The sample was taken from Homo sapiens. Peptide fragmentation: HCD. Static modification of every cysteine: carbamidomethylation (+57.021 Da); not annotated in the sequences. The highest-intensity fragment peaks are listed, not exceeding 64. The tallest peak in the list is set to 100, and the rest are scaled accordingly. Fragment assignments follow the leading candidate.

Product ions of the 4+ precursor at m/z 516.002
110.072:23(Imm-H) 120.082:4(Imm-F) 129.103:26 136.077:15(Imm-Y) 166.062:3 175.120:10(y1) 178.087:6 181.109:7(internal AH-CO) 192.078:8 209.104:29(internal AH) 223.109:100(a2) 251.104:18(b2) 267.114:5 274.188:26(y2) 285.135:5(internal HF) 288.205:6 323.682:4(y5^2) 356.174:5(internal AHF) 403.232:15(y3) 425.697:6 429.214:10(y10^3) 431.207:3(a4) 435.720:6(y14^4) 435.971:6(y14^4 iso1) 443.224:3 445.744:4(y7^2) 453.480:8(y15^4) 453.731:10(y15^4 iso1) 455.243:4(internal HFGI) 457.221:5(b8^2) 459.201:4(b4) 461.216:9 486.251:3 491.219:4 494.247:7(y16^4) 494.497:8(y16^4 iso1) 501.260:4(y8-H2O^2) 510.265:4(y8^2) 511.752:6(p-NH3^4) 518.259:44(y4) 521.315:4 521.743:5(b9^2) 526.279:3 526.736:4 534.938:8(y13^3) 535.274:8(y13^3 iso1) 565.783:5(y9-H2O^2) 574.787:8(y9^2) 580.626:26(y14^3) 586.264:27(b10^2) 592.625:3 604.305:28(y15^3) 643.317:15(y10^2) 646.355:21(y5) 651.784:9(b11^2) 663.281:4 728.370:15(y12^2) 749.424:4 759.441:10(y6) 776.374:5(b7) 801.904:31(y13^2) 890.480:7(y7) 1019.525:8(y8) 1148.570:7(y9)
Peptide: SYAHFGIHEEMLKDEVR (near certain)
Bond coverage: 15 of 16
Stretches of unproven order: G6-I7